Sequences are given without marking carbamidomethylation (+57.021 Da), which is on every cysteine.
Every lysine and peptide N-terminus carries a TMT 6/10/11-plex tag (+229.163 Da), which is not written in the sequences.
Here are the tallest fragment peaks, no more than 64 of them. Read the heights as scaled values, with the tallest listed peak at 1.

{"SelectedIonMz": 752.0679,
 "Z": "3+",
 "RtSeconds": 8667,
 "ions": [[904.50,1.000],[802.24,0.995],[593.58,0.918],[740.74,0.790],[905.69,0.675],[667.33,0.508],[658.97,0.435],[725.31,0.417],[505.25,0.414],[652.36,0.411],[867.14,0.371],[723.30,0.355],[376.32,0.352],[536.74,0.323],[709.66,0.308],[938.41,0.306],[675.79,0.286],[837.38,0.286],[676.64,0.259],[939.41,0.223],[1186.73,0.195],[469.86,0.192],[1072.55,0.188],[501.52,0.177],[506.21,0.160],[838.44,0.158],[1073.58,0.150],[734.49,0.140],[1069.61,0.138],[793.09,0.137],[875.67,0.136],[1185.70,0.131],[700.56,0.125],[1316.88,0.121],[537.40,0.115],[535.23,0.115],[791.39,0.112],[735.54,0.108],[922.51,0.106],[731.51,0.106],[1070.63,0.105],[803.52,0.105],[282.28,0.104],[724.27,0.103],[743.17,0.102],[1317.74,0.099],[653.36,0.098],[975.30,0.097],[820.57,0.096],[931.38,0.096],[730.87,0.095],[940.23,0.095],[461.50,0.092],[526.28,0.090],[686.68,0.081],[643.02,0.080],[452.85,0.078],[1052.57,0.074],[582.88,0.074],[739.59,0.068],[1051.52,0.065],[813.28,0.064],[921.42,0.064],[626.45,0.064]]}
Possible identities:
* FEDIGLPALMTNAM[+15.9949]EK: 0.99
PTMs: oxidation on M14 | Elemental formula: C94[13C]8H166N20[15N]2O30S2 | Calculated monoisotopic mass: 2253.1791 Da | Intensity explained: 65% | Cleavages seen: 11 of 15 | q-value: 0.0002 | From protein: Cullin 1 (PAPYR_2292, A0ABQ8UQZ9) | Measured neutral mass: 2253.182 Da | Residues whose order the peaks leave open: F1-I4, P7-A8
Labelled peaks: 376.32 y1; 505.25 y2; 652.36 y3; 723.30 y4; 837.38 y5; 938.41 y6; 469.86 y6²⁺; 1069.61 y7; 535.23 y7²⁺; 675.79 y10²⁺; 734.49 b4; 791.39 b5; 904.50 b6; 452.85 b6²⁺; 1072.55 b8; 536.74 b8²⁺; 1185.70 b9; 593.58 b9²⁺; 658.97 b10²⁺; 709.66 b11²⁺; 802.24 b13²⁺; 875.67 b14²⁺; 921.42 y6-NH3; 1051.52 y7-H2O; 1052.57 y7-NH3; 582.88 y8-H2O²⁺; 700.56 b11-H2O²⁺; 793.09 b13-H2O²⁺; 653.36 y3 isotope; 724.27 y4 isotope; 838.44 y5 isotope; 905.69 b6 isotope; 1070.63 y7 isotope; 1073.58 b8 isotope

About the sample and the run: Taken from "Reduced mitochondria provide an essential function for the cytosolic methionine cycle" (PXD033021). Species sampled: Paratrimastix pyriformis. The sample: material: cells; tmt channels: differential centrifugation subcellular fractions (LOPIT). For digestion, trypsin was used. Run on Orbitrap Fusion, fragmented with CID. Expect fragment mass errors of up to 0.5 m/z.